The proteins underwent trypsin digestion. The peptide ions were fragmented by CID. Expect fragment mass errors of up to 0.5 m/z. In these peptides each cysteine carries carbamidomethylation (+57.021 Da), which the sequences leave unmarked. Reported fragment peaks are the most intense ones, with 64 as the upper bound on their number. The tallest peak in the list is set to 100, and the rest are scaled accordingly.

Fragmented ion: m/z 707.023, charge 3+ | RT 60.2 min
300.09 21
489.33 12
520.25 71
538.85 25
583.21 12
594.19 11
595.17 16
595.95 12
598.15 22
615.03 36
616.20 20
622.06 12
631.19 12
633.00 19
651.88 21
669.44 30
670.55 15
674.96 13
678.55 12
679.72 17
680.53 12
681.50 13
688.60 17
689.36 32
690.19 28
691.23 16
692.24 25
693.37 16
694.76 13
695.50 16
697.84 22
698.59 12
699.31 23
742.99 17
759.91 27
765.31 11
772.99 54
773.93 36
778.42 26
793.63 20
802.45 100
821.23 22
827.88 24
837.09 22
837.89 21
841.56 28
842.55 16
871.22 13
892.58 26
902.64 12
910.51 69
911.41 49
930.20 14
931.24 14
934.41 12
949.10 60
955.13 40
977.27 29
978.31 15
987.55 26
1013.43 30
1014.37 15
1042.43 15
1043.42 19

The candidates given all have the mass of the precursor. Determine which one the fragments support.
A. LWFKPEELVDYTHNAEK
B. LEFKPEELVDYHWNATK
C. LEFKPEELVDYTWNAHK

A
Tally of matched b and y ions: 12 for A, 2 for B and 2 for C.

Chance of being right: 99%
Annotated peaks:
300.09: b2
489.33: y8^2+
538.85: y9^2+
598.15: y5
669.44: y16^3+
699.31: y6
772.99: y13^2+
837.09: y14^2+
910.51: y15^2+
1043.42: b8